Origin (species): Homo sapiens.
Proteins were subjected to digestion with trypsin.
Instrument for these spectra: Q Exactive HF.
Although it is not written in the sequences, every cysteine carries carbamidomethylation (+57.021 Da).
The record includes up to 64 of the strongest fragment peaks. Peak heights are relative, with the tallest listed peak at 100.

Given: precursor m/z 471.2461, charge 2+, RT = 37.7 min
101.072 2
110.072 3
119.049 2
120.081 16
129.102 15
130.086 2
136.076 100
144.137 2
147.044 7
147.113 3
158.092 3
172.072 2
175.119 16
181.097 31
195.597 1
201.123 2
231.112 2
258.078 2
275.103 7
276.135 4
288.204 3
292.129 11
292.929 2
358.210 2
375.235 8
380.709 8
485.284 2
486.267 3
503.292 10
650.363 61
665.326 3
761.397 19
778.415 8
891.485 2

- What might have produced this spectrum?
  1. YQFQSLR (secure, 99%)

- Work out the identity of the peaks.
  101.072 imm Q | 120.081 imm F | 136.076 imm Y | 158.092 y1-NH3+ | 175.119 y1+ | 201.123 int(SL) | 275.103 b2-NH3+ | 276.135 int(QF) | 288.204 y2+ | 292.129 b2+ | 358.210 y3-NH3+ | 375.235 y3+ | 380.709 y6-H2O++ | 485.284 y4-H2O+ | 486.267 y4-NH3+ | 503.292 y4+ | 650.363 y5+ | 761.397 y6-NH3+ | 778.415 y6+

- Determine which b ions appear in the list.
  b2.

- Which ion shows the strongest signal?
  At m/z 136.076 the ion is imm Y, which denotes the immonium ion of tyrosine.

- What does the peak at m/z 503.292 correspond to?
  Ion: y4+. m/z: 503.292. Corresponds to the last 4 residues (QSLR), charge 1+.